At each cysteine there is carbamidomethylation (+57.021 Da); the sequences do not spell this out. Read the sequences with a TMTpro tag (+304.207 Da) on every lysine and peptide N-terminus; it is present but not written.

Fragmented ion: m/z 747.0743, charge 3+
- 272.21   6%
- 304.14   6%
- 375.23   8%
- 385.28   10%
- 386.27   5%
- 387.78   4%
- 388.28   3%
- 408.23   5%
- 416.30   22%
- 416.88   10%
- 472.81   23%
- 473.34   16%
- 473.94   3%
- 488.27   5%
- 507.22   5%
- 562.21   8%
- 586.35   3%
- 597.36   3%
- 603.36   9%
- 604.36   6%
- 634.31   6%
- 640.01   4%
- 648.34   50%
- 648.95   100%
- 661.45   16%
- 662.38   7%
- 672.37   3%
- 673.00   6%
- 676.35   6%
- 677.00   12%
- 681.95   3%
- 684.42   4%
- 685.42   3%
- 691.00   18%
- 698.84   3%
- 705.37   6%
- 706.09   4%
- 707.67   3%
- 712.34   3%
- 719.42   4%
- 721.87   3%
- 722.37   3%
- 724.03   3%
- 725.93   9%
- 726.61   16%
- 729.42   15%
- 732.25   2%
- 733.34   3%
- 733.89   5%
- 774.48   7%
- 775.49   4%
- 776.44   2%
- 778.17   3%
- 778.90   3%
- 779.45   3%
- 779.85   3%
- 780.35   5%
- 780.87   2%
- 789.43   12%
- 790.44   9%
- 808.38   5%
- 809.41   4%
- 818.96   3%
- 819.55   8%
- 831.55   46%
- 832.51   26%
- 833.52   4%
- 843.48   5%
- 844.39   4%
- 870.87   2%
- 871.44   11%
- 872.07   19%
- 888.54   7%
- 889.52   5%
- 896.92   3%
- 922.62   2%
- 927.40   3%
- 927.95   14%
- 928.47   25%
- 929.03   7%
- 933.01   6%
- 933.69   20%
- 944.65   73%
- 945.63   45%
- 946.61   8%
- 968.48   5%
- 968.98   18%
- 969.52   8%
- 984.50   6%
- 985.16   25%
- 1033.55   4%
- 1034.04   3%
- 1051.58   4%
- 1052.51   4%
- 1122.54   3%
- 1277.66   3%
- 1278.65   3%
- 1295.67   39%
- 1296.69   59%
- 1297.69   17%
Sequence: AADVIGIPFYVWDLAER
Certainty: almost certain
Alternative assignments: n/a
Mods: only the fixed ones
Molecular formula: C100[13C]7H160N22[15N]2O28
Monoisotopic mass: 2238.2009 Da
Precursor mass error: +0.1 ppm
Share of listed intensity explained: 42%
Species: Streptomyces formicae
Peak labels:
944.65,b7+
648.34,y10++
831.55,b6+
945.63,b7+ iso1
1295.67,y10+
832.51,b6+ iso1
472.81,b7++
416.30,b6++
968.98,b15++
661.45,b4+
789.43,y6+
871.44,y7-NH3+
603.36,y5+
725.93,b11++
375.23,y3+
774.48,b5+
662.38,b4+ iso1
888.54,y7+
304.14,y2+
488.27,y4+
775.49,b5+ iso1
1051.58,y8+
818.96,b12++

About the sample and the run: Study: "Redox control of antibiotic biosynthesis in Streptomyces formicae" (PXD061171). Species sampled: Streptomyces formicae. Conditions of this sample: material: whole-cell biomass; medium: SFM agar; time: 5 days growth. Protease: trypsin. Fragmentation: CID; instrument: Orbitrap Eclipse. The fragment scans are low resolution (about ±0.5 m/z).